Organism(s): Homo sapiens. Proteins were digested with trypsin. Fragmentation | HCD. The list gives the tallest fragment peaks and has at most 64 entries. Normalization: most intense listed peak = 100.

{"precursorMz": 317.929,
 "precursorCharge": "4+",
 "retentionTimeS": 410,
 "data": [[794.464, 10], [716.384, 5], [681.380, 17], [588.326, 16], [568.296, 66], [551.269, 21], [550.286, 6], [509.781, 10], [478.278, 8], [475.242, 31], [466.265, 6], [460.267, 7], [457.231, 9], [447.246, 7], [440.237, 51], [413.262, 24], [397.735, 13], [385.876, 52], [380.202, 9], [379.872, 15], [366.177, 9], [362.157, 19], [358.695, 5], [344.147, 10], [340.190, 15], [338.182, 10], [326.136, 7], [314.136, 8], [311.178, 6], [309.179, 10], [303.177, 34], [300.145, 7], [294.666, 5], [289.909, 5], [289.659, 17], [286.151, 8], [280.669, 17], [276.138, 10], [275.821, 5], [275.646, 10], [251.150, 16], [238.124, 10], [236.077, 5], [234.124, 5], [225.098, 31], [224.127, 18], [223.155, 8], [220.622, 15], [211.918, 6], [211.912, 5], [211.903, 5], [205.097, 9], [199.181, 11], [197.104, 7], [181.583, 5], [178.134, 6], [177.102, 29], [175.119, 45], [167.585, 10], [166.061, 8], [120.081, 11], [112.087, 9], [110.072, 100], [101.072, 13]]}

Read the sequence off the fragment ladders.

Precursor m/z 317.929, charge 4+, neutral mass 1267.687 Da.

y series, C-terminal residue first, counted from water plus a proton (19.018):
y1 175.119: +156.101 = R
y2 303.177: +128.058 = Q
y3 440.237: +137.060 = H
y4 568.296: +128.059 = Q
y5 681.380: +113.084 = L/I
y6 794.464: +113.084 = L/I
Last y -> MH+ (whole peptide): 474.23 = an unresolved gap

b ions, from the N-terminus, starting at a proton (1.007):
b2 251.150: +250.143 = a gap that could be H + L/I
b3 338.182: +87.032 = S
b4 475.242: +137.060 = H
b5 588.326: +113.084 = L/I

Combined: <250.143>SHLLQHQR. These steps give only the mass of each gap. L is written for L/I.

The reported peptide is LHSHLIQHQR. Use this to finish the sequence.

250.143: LH, 250.143 by calculation
Peptide mass: 1267.690 Da (calculated).

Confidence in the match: confident, 99%
Ion assignments:
- immonium Q, 101.072
- immonium H, 110.072
- immonium R-NH3, 112.087
- y1, 175.119
- internal HS-CO, 197.104
- y3++, 220.622
- a2, 223.155
- internal HS, 225.098
- b4++, 238.124
- b2, 251.150
- y4-NH3++, 276.138
- y2-NH3, 286.151
- y9++++, 289.659
- y9++++ M+1, 289.909
- b5++, 294.666
- y2, 303.177
- y7+++, 311.178
- b3, 338.182
- y8+++, 340.190
- internal HSH-H2O, 344.147
- internal HSH, 362.157
- y9+++, 385.876
- y6++, 397.735
- y3, 440.237
- a4, 447.246
- b4-H2O, 457.231
- y7++, 466.265
- b4, 475.242
- y8++, 509.781
- y4-H2O, 550.286
- y4-NH3, 551.269
- y4, 568.296
- b5, 588.326
- y5, 681.380
- y6, 794.464